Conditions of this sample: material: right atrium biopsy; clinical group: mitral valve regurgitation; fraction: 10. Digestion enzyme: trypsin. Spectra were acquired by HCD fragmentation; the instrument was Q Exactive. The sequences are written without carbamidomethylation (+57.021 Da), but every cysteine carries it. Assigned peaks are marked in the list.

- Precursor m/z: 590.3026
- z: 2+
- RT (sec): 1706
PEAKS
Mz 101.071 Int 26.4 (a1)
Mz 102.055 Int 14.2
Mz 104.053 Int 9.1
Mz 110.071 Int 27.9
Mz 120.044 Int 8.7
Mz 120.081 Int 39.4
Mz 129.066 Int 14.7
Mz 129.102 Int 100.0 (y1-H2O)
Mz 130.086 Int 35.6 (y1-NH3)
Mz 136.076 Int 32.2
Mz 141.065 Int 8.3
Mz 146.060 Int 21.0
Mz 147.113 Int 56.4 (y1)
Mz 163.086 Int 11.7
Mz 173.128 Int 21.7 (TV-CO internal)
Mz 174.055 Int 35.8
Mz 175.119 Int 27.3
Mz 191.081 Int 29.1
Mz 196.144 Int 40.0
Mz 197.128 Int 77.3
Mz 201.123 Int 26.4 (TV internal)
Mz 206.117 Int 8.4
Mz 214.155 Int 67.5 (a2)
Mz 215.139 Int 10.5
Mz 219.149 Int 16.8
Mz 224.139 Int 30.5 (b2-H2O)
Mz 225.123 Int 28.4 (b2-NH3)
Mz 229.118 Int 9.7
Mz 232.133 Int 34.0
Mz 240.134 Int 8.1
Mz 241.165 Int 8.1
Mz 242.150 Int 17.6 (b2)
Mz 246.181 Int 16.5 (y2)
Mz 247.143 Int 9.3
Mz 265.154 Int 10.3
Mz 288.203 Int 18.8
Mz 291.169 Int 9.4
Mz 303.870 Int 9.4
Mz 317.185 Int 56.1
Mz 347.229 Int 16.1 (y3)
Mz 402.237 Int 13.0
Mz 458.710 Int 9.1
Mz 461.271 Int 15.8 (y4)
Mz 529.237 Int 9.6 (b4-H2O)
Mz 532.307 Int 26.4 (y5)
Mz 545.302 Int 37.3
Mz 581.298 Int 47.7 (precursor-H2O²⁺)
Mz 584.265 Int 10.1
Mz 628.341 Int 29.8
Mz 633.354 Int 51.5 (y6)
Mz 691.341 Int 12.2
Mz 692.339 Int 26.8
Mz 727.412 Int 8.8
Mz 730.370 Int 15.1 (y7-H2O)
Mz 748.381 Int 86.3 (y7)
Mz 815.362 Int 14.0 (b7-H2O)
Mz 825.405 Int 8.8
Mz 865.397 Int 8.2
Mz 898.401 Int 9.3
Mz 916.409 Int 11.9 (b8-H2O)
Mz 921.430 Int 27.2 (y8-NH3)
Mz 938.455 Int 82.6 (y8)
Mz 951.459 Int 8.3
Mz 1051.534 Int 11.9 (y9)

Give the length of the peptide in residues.
10 residues in total.

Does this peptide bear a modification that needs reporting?
Yes; oxidation to kynurenine on W3.

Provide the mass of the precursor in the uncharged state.
(m/z − 1.00728) × 2 = 1178.591 Da.

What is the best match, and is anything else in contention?
1. QLW[+3.9949]DTANTVK (90%)

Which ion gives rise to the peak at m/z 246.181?
That's y2 at m/z 246.181, in other words the last 2 residues (VK), charge 1+.

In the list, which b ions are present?
b2.

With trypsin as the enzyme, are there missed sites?
No, none.

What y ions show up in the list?
y1, y2, y3, y4, y5, y6, y7, y8 and y9.